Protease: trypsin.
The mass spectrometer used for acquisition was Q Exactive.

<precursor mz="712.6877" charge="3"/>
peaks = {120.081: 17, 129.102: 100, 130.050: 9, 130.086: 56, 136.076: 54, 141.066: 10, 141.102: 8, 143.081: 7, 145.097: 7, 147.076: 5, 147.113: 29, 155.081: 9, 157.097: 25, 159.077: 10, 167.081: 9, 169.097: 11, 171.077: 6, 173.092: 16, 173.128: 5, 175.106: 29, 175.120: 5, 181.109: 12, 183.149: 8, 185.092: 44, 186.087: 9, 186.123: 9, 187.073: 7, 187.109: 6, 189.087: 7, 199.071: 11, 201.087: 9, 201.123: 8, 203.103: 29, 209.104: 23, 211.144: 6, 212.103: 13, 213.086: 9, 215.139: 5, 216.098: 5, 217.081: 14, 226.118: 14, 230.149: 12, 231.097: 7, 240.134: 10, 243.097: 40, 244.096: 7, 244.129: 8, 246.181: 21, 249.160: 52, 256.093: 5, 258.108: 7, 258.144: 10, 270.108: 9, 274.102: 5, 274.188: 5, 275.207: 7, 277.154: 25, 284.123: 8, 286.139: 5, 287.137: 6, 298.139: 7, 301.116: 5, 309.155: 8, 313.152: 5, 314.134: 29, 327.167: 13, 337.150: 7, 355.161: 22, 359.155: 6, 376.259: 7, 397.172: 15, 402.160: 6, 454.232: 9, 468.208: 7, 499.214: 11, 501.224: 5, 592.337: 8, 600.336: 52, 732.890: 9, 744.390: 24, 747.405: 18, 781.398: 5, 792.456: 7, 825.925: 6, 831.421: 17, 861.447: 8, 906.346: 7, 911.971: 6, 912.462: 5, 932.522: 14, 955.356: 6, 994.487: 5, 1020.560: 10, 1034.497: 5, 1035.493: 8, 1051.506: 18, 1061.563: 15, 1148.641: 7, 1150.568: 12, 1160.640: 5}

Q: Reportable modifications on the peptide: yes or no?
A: Yes, specifically acetylation on the N-terminus.

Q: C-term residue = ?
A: Lysine (K)

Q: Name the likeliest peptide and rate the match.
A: [+42.0106]-AEATAADGQMKDLSISETKK, very high, 99%

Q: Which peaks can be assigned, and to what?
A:
mz,ion
129.102,y1-H2O
130.086,y1-NH3
147.113,y1
243.097,b2
275.207,y2
286.139,a3
314.134,b3
376.259,y3
397.172,b4-H2O
468.208,b5-H2O
592.337,y5
732.890,y13(2+)
781.398,y14-H2O(2+)
792.456,y7
825.925,y15(2+)
861.447,y16(2+)
911.971,y17(2+)
1020.560,y9
1148.641,y10

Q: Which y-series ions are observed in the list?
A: y1, y2, y3, y5, y7, y9, y10, y13, y15, y16 and y17.

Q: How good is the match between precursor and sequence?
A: The calculated value is m/z 712.6878, and the resulting error is -0.2 ppm.

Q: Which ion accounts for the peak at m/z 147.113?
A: The peak at m/z 147.113 is the ion y1, which here means the last residue (K), charge 1+.

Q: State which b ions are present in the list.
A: b2 and b3.